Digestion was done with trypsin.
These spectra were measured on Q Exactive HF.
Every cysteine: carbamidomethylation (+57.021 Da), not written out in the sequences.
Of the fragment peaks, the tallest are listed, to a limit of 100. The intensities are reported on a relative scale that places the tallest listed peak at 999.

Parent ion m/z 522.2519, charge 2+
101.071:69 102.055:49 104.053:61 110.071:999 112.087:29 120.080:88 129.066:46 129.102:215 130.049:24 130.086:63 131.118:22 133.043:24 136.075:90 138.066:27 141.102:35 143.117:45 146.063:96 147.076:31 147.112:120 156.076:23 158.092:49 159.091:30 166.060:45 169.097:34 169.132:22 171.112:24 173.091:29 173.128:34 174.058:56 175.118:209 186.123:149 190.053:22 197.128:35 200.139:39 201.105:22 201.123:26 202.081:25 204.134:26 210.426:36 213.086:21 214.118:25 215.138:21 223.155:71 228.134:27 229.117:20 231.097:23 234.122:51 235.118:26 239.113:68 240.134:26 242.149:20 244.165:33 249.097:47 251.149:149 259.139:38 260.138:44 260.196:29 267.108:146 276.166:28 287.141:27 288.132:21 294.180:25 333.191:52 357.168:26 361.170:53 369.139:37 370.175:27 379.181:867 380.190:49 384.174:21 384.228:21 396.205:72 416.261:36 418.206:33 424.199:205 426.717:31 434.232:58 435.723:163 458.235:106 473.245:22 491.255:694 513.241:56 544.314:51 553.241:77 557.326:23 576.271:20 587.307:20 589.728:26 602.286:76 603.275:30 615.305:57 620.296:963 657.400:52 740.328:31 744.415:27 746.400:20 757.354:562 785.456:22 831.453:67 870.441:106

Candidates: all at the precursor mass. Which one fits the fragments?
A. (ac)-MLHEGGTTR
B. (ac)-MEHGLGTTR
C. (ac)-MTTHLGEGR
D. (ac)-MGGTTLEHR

Answer: A

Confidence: firm
Fragment ions: 175.12 y1, 276.17 y2, 434.23 y4, 491.26 y5, 620.30 y6, 757.35 y7, 379.18 y7²⁺, 870.44 y8, 435.72 y8²⁺, 174.06 b1, 287.14 b2, 424.20 b3, 553.24 b4, 158.09 y1-NH3, 259.14 y2-NH3, 473.25 y5-H2O, 602.29 y6-H2O, 603.28 y6-NH3, 740.33 y7-NH3, 370.18 y7-H2O²⁺, 426.72 y8-H2O²⁺, 146.06 a1, 396.21 a3, 513.24 precursor-H2O²⁺, 223.16 int LH-CO, 239.11 int HE-CO, 249.10 int HE-H2O, 251.15 int LH, 267.11 int HE, 380.19 int LHE, 102.06 Imm-E, 104.05 Imm-M, 110.07 Imm-H, 112.09 Imm-R-NH3